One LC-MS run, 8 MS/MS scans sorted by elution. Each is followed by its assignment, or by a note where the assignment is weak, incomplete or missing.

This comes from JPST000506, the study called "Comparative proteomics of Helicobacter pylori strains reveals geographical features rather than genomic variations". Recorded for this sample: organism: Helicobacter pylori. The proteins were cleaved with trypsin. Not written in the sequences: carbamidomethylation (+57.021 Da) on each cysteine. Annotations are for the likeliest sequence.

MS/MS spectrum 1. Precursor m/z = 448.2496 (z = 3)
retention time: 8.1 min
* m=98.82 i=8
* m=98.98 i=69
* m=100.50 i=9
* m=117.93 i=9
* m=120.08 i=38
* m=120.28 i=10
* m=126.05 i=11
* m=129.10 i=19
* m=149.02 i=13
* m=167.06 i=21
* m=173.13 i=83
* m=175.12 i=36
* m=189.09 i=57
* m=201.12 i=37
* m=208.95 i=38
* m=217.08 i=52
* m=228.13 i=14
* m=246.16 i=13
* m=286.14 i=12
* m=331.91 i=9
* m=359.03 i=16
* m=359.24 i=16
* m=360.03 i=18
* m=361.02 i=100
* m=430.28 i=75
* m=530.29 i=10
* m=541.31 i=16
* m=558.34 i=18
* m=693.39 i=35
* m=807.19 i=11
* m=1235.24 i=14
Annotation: y1 +R at 175.12 | y2 +A at 246.16 | y3 +L at 359.24 | y4 +A at 430.28 | y5 +Q at 558.34 | b2 +SE at 217.08 | y5-17 at 541.31 | a2 at 189.09
Assignment: SELDLNLQALAR, probability 99%
Calculated mass: 1341.7252 Da
Precursor error: +1.3 ppm
Share of listed intensity explained: 32%
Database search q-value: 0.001

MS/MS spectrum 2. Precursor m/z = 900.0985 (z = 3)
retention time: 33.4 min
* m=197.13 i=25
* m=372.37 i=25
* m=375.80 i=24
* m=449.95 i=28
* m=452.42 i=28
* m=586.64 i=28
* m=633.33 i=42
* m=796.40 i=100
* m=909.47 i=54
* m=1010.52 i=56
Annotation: y6 at 633.33 | y7 +Y at 796.40 | y8 +I at 909.47 | y9 +T at 1010.52
Assignment: ELGVACVDIGGETCNLTIYSGNSIR, probability 60%

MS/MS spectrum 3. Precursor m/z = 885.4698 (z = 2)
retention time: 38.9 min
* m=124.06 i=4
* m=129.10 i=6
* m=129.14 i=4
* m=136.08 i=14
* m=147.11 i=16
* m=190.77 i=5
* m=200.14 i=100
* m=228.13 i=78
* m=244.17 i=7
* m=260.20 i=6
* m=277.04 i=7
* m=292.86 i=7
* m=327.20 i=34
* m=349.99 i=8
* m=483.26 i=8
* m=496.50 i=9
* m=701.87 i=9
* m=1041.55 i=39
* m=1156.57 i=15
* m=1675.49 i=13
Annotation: y1 +K at 147.11 | y2 +L at 260.20 | y8 at 1041.55 | y9 +D at 1156.57 | b2 +NI at 228.13 | b3 +V at 327.20 | y1-18 at 129.10 | b5-18 at 483.26 | a2 at 200.14
Assignment: NIVSSIDHIMREDLK, probability 90%
Calculated mass: 1768.9142 Da
Precursor error: +6.1 ppm
Share of listed intensity explained: 78%
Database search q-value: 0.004

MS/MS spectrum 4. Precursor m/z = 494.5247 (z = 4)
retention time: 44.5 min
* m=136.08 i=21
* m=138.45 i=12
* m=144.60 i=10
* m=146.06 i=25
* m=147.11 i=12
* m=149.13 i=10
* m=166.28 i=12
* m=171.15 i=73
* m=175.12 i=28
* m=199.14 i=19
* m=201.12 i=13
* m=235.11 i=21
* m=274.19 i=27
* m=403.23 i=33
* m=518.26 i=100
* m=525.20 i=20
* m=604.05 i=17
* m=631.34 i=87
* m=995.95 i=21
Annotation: y1 +R at 175.12 | y2 +V at 274.19 | y3 +E at 403.23 | y4 +D at 518.26 | y5 +L at 631.34 | b2 +VV at 199.14 | a2 at 171.15
Assignment: VVSTFKLEPETLLDEVR, probability 85%; VISSFKLEPETLLDEVR, probability 5%
More than one sequence is compatible with the scan.
Calculated mass: 1974.0674 Da
Precursor error: +1.2 ppm
Share of listed intensity explained: 65%
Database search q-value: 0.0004

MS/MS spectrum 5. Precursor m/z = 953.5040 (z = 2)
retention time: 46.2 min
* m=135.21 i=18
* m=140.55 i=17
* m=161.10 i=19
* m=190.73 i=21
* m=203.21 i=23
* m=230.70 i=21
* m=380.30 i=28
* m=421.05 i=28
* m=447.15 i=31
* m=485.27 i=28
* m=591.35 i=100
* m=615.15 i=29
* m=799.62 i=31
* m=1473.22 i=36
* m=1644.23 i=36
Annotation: y5 at 591.35 | b4 at 485.27
Assignment: KLQDMILQDTEPLFSK, probability 60%

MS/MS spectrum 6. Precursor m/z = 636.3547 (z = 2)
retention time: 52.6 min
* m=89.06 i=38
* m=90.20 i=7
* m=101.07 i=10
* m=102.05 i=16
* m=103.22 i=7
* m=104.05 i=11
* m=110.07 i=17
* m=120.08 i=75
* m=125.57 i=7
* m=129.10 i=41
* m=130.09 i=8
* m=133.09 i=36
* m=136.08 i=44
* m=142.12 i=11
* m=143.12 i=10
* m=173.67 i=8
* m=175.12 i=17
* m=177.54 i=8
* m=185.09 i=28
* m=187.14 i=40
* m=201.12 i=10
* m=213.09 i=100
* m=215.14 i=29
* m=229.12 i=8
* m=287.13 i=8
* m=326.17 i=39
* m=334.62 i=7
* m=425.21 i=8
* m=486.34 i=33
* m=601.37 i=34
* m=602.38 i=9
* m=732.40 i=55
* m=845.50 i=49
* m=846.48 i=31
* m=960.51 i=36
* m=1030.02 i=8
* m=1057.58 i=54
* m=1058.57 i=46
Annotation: y1 +R at 175.12 | y4 +VVL at 486.34 | y5 +D at 601.37 | y6 +M at 732.40 | y7 +I at 845.50 | y8 +D at 960.51 | y9 +P at 1057.58 | b2 +IT at 215.14 | a2 at 187.14 | int PDI at 326.17 | imm(M) at 104.05
Assignment: ITPDIMDVVLR, probability 99%
Calculated mass: 1270.6955 Da
Precursor error: -0.5 ppm
Share of listed intensity explained: 40%
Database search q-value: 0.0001

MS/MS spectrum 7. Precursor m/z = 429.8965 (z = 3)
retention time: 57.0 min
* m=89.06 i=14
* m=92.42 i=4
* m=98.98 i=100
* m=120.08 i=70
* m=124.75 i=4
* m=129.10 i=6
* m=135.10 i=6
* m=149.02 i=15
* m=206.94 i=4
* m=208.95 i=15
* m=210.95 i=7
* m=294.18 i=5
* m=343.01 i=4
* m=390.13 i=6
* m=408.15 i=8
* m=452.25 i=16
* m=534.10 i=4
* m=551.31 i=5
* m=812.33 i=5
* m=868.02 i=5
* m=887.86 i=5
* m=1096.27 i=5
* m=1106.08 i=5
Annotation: y2 +FK at 294.18 | y4 +AS at 452.25 | y5 +V at 551.31 | y1-18 at 129.10 | imm(F) at 120.08
Assignment: FSNIGAFVASFK, probability 90%
Calculated mass: 1286.6659 Da
Precursor error: +1.4 ppm
Share of listed intensity explained: 32%
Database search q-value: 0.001

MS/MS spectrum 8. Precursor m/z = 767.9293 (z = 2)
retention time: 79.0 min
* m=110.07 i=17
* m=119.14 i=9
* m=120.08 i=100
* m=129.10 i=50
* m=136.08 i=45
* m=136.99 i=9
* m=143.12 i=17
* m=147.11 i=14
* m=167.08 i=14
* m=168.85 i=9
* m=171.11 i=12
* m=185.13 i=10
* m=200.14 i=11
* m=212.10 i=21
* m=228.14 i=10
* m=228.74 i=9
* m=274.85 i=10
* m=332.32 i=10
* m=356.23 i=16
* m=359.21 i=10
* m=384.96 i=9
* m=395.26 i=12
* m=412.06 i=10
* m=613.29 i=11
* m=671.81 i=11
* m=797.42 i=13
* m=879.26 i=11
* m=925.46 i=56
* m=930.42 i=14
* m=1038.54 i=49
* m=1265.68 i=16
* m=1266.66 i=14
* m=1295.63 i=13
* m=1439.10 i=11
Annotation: y1 +K at 147.11 | y5 at 613.29 | y9 at 925.46 | y10 +L at 1038.54 | y13 +GGI at 1265.68 | b2 +IG at 171.11 | y1-18 at 129.10 | a2 at 143.12 | int GGI at 228.14 | imm(Y) at 136.08
Assignment: IGVGGILGALAYDSTK, probability 90%
Calculated mass: 1533.8403 Da
Precursor error: +2.5 ppm
Share of listed intensity explained: 43%
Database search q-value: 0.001